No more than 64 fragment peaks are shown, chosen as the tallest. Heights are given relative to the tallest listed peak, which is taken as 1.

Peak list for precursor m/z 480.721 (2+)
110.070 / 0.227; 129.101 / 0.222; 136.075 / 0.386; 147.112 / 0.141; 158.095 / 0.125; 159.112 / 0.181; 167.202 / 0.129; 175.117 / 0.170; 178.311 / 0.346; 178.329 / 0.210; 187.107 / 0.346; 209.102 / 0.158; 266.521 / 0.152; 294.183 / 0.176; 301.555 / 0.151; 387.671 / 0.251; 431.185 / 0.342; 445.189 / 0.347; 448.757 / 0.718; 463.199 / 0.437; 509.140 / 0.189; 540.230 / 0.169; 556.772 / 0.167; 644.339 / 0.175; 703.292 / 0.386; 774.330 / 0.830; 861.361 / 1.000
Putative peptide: VSAYC(nem)HR 99%
Monoisotopic mass: 959.4283 Da | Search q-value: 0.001
Ions assigned:
110.070 → immonium H
136.075 → immonium Y
159.112 → a2
175.117 → y1
187.107 → b2
387.671 → y5^2
431.185 → y6^2
540.230 → y3
703.292 → y4
774.330 → y5
861.361 → y6

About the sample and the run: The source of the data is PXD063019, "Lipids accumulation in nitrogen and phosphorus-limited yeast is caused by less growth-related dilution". Species in the dataset: Yarrowia lipolytica and Rhodotorula toruloides. Recorded for this sample: strain: IFO0880; material: cells; method: label-free data-dependent acquisition, Orbitrap Fusion Lumos. The proteins were cleaved with trypsin. MS/MS fragmentation: HCD.